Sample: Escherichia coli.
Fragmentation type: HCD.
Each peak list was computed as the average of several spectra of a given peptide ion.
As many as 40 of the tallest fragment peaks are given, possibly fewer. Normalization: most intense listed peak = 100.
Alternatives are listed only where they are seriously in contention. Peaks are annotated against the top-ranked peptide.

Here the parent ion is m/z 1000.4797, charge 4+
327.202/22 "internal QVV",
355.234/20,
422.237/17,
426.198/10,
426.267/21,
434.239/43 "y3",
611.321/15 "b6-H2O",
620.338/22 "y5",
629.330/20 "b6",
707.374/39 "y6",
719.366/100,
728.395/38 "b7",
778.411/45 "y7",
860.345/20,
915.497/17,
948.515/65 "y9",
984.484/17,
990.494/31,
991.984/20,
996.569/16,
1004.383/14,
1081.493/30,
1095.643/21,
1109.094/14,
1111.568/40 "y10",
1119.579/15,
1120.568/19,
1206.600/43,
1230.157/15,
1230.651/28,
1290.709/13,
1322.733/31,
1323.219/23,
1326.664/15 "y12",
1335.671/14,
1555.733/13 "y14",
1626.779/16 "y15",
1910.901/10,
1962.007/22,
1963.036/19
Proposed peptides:
  EVFGPVVSVTPFDNEEQVVNWANDSQYGLASSVWTK [good]
Formula: C181H264N44O59 | Calculated monoisotopic mass: 3997.9010 Da